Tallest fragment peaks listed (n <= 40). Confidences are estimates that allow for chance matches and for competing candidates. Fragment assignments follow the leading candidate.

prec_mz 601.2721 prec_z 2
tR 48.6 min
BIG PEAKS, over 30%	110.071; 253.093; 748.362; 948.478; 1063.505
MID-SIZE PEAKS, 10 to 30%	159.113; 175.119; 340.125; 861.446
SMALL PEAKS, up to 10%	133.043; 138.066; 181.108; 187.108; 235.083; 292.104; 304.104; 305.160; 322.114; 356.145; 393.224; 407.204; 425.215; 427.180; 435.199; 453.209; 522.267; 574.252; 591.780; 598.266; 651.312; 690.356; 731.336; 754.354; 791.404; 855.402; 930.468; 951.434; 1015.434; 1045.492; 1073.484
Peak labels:
133.043: imm. C(cam)
159.113: a2
175.119: y1
187.108: b2
305.160: y2-NH3
598.266: y4
690.356: y6-CH4SO
754.354: y6
791.404: y7-CH4SO
855.402: y7
951.434: y8-CH4SO
1015.434: y8
Sequence: SVC(cam)TGVEM(ox)FR
Assignment confidence: 0.90
Modified residues: carbamidomethylation on C3 and oxidation on M8 | Monoisotopic mass: 1200.5267 Da | Explained intensity: 15% | Cleavages seen: 5 of 9 | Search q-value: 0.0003
Further peaks fit a co-eluting peptide: HDSLPEEAFR [z=2] - b2 253.093, b3 340.125, y3 393.224, b4 453.209, y4 522.267, y5 651.312, y6 748.362, y7 861.446, y8 948.478, y9 1063.505

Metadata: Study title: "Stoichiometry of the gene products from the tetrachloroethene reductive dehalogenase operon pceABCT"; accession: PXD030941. Origin (species): Dehalobacter restrictus. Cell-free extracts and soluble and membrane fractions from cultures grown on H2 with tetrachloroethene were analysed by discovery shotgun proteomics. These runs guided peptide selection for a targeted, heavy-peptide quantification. Proteolysis was carried out with trypsin. The fragmentation method was HCD, and the measurements were made on Orbitrap Exploris 480.